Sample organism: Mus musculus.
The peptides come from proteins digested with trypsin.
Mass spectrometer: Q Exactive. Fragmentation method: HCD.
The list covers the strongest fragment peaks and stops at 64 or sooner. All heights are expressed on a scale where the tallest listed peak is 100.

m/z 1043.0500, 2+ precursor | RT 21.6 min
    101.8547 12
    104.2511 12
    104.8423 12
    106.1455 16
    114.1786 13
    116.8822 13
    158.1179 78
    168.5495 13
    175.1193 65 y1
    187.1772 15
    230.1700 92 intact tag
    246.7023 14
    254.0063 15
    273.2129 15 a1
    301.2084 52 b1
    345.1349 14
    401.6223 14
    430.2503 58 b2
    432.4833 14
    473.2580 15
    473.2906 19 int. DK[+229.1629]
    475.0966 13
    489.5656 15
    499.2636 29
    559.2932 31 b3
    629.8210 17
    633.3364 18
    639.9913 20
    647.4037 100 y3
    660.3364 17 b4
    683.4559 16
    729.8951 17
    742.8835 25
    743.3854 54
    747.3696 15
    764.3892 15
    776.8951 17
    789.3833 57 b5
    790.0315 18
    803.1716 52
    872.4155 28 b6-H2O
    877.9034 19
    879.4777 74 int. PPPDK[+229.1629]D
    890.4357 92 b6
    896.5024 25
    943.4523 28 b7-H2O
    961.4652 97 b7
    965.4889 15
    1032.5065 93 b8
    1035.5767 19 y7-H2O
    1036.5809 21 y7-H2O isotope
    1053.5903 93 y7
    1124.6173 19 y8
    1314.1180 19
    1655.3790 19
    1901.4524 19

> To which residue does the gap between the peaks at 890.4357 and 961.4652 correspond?
With a residue mass of 71.0371, alanine (A) matches the gap of 71.0295.

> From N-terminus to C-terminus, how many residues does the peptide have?
Peptide length = 15 residues.

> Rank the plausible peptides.
1. [+229.1629]-AEETETAAPPPDK[+229.1629]DR | 99%

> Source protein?
Serine/threonine-protein phosphatase 4 regulatory subunit 2 (Ppp4r2, Q0VGB7), residues 273 to 287.